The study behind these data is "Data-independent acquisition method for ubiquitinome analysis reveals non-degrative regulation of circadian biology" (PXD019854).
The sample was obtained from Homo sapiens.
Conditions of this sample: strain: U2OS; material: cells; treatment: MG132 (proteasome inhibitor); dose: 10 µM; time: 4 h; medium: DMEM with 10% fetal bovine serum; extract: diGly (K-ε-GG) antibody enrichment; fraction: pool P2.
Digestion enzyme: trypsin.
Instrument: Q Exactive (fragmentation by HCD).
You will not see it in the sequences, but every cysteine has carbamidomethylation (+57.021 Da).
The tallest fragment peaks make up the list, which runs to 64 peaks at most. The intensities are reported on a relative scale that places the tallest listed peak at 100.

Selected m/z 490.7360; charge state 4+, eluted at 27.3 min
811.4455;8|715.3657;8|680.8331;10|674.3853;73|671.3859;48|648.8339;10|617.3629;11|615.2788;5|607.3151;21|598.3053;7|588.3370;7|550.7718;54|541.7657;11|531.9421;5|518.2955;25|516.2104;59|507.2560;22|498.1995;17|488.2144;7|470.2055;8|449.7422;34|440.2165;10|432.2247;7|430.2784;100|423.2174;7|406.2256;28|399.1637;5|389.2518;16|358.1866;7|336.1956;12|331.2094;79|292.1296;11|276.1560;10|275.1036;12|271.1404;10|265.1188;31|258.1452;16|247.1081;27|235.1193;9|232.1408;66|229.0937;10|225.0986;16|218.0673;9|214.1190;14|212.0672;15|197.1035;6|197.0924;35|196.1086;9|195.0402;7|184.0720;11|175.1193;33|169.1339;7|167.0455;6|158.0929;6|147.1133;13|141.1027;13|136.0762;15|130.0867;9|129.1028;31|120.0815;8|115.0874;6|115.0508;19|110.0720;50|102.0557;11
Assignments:
102.0557: imm E
110.0720: imm H
158.0929: y1-NH3
175.1193: y1
212.0672: b2-NH3
229.0937: b2
292.1296: b4-NH3^2+
389.2518: y3
406.2256: y7^2+
449.7422: y8^2+
507.2560: y9^2+
518.2955: y4
541.7657: y10-H2O^2+
550.7718: y10^2+
598.3053: y11-H2O^2+
607.3151: y11^2+
617.3629: y5
648.8339: y12-CH4SO^2+
674.3853: y6
680.8331: y12^2+
811.4455: y7
Candidates:
#1 NNEK[GG]M[Oxidation]LSDSHGVETIR (confidence 99%)
Formula: C78H130N26O31S
Monoisotopic mass: 1958.9116 Da
Protein: Pleckstrin homology domain-containing family M member 1 (PLEKHM1, Q9Y4G2)
Observed mass: 1958.915 Da
Residues whose order the peaks leave open: E3-K4, T14-I15